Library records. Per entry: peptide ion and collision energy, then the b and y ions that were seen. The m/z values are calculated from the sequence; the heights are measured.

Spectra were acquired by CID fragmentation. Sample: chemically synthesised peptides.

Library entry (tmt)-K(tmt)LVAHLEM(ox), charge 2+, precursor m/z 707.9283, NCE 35
408.180 3 y3
435.812 5 b4++
504.342 51 b5++
545.239 5 y4
560.884 54 b6++
587.428 5 b1
616.276 5 y5
625.405 100 b7++
700.512 8 b2
799.581 13 b3
870.618 13 b4
1007.677 8 b5
1120.761 3 b6

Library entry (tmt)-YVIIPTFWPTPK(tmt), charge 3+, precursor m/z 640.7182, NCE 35
237.168 2 y2++
287.692 1 y3++
336.218 37 y4++
376.276 12 y1
429.258 25 y5++
473.328 86 y2
492.302 2 b2
502.792 2 y6++
553.316 2 y7++
574.376 11 y3
601.842 8 y8++
605.386 6 b3
658.384 4 y9++
671.429 100 y4
714.926 1 y10++
718.470 25 b4
764.460 1 y11++
857.508 8 y5
916.570 6 b6
1063.639 40 b7
1249.718 33 b8

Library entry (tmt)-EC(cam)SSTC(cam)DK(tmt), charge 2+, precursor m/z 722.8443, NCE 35
359.213 17 b1
376.276 84 y1
491.303 13 y2
519.243 12 b2
606.275 12 b3
651.333 14 y3
693.307 10 b4
752.381 11 y4
794.355 8 b5
839.413 13 y5
926.445 15 y6
954.386 6 b6
1069.413 100 b7
1086.476 24 y7

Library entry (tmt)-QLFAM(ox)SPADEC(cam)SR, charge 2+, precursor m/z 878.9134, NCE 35
358.229 43 b1
422.182 14 y3
471.313 43 b2
551.224 100 y4
618.381 43 b3
689.418 43 b4
737.288 86 y6
834.341 43 y7
836.454 29 b5
921.373 43 y8
923.486 14 b6
1020.539 57 b7
1139.446 29 y10
1206.603 57 b9
1286.514 29 y11
1335.645 29 b10
1399.598 14 y12

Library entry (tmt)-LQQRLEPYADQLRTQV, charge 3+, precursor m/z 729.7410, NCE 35
343.254 12 b1
378.240 19 b4++
434.782 7 b5++
471.313 14 b2
499.303 100 b6++
503.294 7 y4
547.285 5 y9++
547.830 10 b7++
595.812 7 y10++
599.371 21 b3
616.378 21 y5
629.361 21 b8++
660.333 5 y11++
664.880 10 b9++
722.393 67 b10++
744.436 57 y6
755.473 5 b4
786.423 29 b11++
842.965 12 b12++
858.955 2 y14++
859.463 14 y7
921.015 5 b13++
922.984 12 y15++
930.500 14 y8
971.539 7 b14++
997.599 12 b6
1093.564 5 y9
1190.616 48 y10

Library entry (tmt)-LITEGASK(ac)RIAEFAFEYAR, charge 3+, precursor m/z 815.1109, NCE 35
343.254 19 b1
409.219 36 y3
456.338 24 b2
538.262 6 y4
552.261 1 y9++
557.386 6 b3
608.803 3 y10++
614.367 15 b9++
670.909 10 b10++
685.330 14 y5
686.429 34 b4
743.450 11 b5
756.367 19 y6
770.948 76 b12++
844.483 23 b13++
850.941 4 y14++
879.452 100 y15++
901.519 16 b7
903.436 36 y7
943.973 16 y16++
953.535 8 b15++
1018.057 95 b16++
1032.479 14 y8
1051.039 52 y18++
1071.625 7 b8
1099.588 29 b17++
1103.516 17 y9
1135.107 23 b18++
1216.600 17 y10
1411.847 2 b11
1542.806 2 y12

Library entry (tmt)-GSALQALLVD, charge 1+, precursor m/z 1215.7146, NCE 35
445.261 4 b3
530.318 1 y5
558.345 7 b4
658.377 3 y6
686.403 23 b5
757.441 37 b6
842.498 6 y8
870.525 65 b7
983.609 93 b8
1082.677 100 b9

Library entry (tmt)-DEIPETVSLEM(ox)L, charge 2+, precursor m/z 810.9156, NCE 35
279.137 7 y2
345.197 16 b1
408.180 9 y3
474.240 9 b2
521.264 5 y4
587.324 56 b3
608.296 58 y5
684.377 4 b4
707.364 9 y6
914.467 9 b6
937.455 2 y8
1013.535 100 b7
1034.507 56 y9
1100.567 16 b8
1147.592 5 y10
1213.651 19 b9
1276.634 5 y11
1342.694 19 b10

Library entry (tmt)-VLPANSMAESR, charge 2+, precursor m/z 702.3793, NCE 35
262.151 22 y2
329.239 48 b1
397.677 4 y7++
442.323 53 b2
462.231 4 y4
481.722 1 y9++
538.264 3 y10++
539.375 1 b3
593.271 2 y5
610.413 4 b4
680.303 11 y6
724.456 5 b5
794.346 5 y7
811.488 6 b6
865.383 4 y8
942.528 18 b7
962.436 100 y9
1013.565 7 b8
1075.520 49 y10
1142.608 35 b9
1229.640 7 b10

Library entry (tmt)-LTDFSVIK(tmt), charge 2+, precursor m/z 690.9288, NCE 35
343.254 16 b1
376.276 37 y1
444.302 7 b2
489.360 23 y2
559.329 100 b3
588.428 12 y3
675.460 21 y4
706.397 9 b4
793.429 12 b5
822.529 84 y5
892.498 19 b6
937.556 12 y6
1005.582 23 b7
1038.603 28 y7

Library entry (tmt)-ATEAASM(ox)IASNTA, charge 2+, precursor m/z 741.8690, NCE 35
301.207 8 b1
392.178 8 y4
463.215 17 y5
531.298 25 b3
576.299 25 y6
602.335 25 b4
673.372 50 b5
723.334 100 y7
760.404 8 b6
810.366 25 y8
881.403 17 y9
907.439 42 b7
952.440 17 y10
1020.523 58 b8
1091.560 83 b9
1178.592 33 b10